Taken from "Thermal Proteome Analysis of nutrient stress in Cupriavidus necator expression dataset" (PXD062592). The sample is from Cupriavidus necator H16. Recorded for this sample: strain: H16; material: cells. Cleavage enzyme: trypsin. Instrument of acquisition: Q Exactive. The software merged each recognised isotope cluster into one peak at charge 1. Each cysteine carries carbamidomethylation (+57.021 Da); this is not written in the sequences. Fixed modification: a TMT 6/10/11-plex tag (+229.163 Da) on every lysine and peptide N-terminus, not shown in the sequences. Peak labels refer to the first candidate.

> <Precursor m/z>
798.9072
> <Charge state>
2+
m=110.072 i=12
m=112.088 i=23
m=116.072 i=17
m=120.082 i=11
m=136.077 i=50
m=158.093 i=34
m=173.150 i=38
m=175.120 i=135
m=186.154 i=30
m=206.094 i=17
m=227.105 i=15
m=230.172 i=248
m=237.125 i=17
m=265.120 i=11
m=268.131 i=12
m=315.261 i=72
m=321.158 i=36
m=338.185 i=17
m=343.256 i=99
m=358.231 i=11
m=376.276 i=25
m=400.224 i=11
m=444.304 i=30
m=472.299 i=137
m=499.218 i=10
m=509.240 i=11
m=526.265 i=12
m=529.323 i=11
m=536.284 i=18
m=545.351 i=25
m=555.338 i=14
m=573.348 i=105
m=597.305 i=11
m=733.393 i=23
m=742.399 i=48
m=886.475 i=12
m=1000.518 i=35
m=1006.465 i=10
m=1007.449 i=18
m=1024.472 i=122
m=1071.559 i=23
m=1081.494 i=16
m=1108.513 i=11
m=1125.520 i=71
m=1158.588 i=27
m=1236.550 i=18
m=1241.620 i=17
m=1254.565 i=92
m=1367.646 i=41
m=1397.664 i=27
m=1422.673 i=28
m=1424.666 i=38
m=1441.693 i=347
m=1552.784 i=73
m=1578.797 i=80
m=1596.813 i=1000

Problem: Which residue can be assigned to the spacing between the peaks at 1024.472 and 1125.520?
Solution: The gap is 101.048, which matches threonine (T), residue mass 101.048.

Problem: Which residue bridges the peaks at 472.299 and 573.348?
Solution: Subtraction gives 101.049, which matches the residue mass of threonine (T) (101.048).

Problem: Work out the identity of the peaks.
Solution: {"imm R-NH3": 112.088, "imm Y": 136.077, "y1-NH3": 158.093, "y1": 175.120, "cleaved tag": 230.172, "a1": 315.261, "y2-NH3": 321.158, "y2": 338.185, "b1": 343.256, "a2": 444.304, "b2": 472.299, "PESNA internal": 499.218, "y4-NH3": 509.240, "y4": 526.265, "a3": 545.351, "b3-H2O": 555.338, "b3": 573.348, "y5": 597.305, "b6": 886.475, "b7": 1000.518, "y9-H2O": 1006.465, "y9-NH3": 1007.449, "y9": 1024.472, "b8": 1071.559, "y10": 1125.520, "b9": 1158.588, "y11-H2O": 1236.550, "b10-H2O": 1241.620, "y11": 1254.565, "precursor": 1596.813}

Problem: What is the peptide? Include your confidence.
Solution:
  LETPESNASTYR [99%]